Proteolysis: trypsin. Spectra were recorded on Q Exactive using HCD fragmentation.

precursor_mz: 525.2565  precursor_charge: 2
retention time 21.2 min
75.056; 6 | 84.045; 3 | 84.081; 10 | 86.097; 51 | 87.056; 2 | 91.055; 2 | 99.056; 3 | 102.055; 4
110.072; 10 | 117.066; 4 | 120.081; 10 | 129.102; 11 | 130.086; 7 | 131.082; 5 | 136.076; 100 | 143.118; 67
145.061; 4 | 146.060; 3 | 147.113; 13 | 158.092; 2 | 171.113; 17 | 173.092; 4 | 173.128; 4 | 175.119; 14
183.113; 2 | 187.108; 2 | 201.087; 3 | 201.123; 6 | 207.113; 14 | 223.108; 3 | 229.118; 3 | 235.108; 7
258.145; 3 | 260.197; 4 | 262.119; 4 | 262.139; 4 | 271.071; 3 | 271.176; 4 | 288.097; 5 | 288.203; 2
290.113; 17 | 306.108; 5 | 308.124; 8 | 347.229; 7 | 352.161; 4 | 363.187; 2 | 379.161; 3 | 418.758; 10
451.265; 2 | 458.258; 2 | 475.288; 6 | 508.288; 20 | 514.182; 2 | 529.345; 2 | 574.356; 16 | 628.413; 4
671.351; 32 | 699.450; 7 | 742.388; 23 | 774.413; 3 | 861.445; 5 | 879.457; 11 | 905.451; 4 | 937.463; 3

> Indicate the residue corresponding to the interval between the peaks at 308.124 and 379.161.
Here the gap is 71.037, a match for alanine (A) with its residue mass of 71.037.

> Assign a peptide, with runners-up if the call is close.
GSYAYGYLR (99%)

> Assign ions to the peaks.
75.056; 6 [none] | 84.045; 3 [none] | 84.081; 10 [none] | 86.097; 51 [imm L/I] | 87.056; 2 [none] | 91.055; 2 [none] | 99.056; 3 [none] | 102.055; 4 [none]
110.072; 10 [none] | 117.066; 4 [a2] | 120.081; 10 [none] | 129.102; 11 [none] | 130.086; 7 [none] | 131.082; 5 [none] | 136.076; 100 [imm Y] | 143.118; 67 [none]
145.061; 4 [b2] | 146.060; 3 [none] | 147.113; 13 [none] | 158.092; 2 [y1-NH3] | 171.113; 17 [none] | 173.092; 4 [none] | 173.128; 4 [none] | 175.119; 14 [y1]
183.113; 2 [none] | 187.108; 2 [none] | 201.087; 3 [none] | 201.123; 6 [none] | 207.113; 14 [int YA-CO] | 223.108; 3 [none] | 229.118; 3 [none] | 235.108; 7 [int YA]
258.145; 3 [none] | 260.197; 4 [none] | 262.119; 4 [none] | 262.139; 4 [none] | 271.071; 3 [none] | 271.176; 4 [y2-NH3] | 288.097; 5 [none] | 288.203; 2 [y2]
290.113; 17 [b3-H2O] | 306.108; 5 [none] | 308.124; 8 [b3] | 347.229; 7 [none] | 352.161; 4 [none] | 363.187; 2 [y6-NH3^2] | 379.161; 3 [b4] | 418.758; 10 [none]
451.265; 2 [y3] | 458.258; 2 [none] | 475.288; 6 [none] | 508.288; 20 [y4] | 514.182; 2 [none] | 529.345; 2 [none] | 574.356; 16 [none] | 628.413; 4 [none]
671.351; 32 [y5] | 699.450; 7 [none] | 742.388; 23 [y6] | 774.413; 3 [none] | 861.445; 5 [none] | 879.457; 11 [none] | 905.451; 4 [y7] | 937.463; 3 [none]

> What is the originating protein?
Peptide chain release factor 2 (prfB, B5Y946, Coprothermobacter proteolyticus), residues 184 to 192.

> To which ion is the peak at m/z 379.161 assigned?
The peak at m/z 379.161 is the ion b4, which here means the first 4 residues (GSYA), charge 1+.